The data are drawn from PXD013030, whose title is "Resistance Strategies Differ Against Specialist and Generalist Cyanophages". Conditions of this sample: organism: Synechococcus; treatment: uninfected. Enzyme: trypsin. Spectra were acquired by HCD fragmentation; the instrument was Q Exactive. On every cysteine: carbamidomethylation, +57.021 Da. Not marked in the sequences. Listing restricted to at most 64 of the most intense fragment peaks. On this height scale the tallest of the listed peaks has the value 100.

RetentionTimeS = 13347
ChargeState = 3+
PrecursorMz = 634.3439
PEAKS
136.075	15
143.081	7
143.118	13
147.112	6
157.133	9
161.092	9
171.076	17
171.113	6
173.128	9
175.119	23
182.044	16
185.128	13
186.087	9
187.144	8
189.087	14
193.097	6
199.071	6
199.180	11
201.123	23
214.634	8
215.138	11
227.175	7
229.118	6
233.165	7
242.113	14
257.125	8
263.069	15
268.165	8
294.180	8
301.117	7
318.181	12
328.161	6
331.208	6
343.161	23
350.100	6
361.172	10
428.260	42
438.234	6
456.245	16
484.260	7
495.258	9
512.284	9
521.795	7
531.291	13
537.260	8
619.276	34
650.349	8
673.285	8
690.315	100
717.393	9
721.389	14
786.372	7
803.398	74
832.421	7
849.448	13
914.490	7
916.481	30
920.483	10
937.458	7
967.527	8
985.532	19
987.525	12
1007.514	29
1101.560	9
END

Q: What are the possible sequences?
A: STATILAAANALIANNSER [99%]

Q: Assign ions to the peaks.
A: y6 690.315; y7 803.398; y5 619.276; y8 916.481; y1 175.119; b4-H2O 343.161; b11 985.532; b2-H2O 171.076; b5-H2O 456.245; b3-H2O 242.113; b2 189.087; int. LA 185.128; y9 987.525; int. TI 215.138; int. IL-CO 199.180; b4 361.172; y10 1101.560; int. AN 186.087; int. LA-CO 157.133; a2 161.092; y6-NH3 673.285; b11-H2O 967.527; int. AAN 257.125; int. TI-CO 187.144; y7-NH3 786.372; int. AA 143.081; int. IL 227.175; b10 914.490; int. AAAN 328.161

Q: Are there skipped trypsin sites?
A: The peptide contains none.